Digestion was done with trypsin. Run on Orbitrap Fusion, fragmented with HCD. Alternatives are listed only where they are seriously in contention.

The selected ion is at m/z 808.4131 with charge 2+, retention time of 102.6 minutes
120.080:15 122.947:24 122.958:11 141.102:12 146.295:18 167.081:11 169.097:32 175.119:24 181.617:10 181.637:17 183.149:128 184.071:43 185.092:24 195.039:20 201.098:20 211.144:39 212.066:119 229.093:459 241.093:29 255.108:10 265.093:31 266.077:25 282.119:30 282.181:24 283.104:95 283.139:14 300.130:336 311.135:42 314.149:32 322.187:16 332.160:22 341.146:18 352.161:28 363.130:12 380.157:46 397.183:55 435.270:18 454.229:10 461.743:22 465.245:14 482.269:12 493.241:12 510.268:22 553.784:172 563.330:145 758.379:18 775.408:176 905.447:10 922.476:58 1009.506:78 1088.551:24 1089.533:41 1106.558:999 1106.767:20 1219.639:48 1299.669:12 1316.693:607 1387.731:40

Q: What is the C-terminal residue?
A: Arginine, symbol R.

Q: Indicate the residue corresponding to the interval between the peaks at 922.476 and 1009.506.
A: Observed difference: 87.030. Matching residue: serine (S). Residue mass: 87.032.

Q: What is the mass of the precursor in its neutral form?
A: 1614.812 Da, where the mass equals 2 times (m/z − 1.00728).

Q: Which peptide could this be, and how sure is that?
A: NNAPIPSFPDQLFR (very strong, 99%)

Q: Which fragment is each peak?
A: {"120.080": "imm(F)", "141.102": "internal-AP-CO", "167.081": "internal-PS-H2O", "169.097": "internal-AP", "175.119": "y1", "183.149": "internal-PI-CO", "185.092": "internal-PS", "201.098": "a2", "211.144": "internal-PI", "212.066": "b2-NH3", "229.093": "b2", "282.119": "b3-H2O", "282.181": "internal-API", "283.104": "b3-NH3", "283.139": "internal-NAP", "300.130": "b3", "314.149": "internal-PSF-H2O", "322.187": "y2", "332.160": "internal-PSF", "341.146": "internal-PDQ", "380.157": "b4-NH3", "397.183": "b4", "435.270": "y3", "454.229": "internal-PDQL", "461.743": "y7(2+)", "482.269": "a5", "493.241": "b5-NH3", "510.268": "b5", "553.784": "y9(2+)", "563.330": "y4", "758.379": "y6-NH3", "775.408": "y6", "905.447": "y7-NH3", "922.476": "y7", "1009.506": "y8", "1088.551": "y9-H2O", "1089.533": "y9-NH3", "1106.558": "y9", "1219.639": "y10", "1299.669": "y11-NH3", "1316.693": "y11", "1387.731": "y12"}

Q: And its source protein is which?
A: Polyadenylate-binding protein RBP45B (RBP45B, Q9SAB3), residues 124 to 137 (shared; other genes: 1).

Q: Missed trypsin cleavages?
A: Count: 0.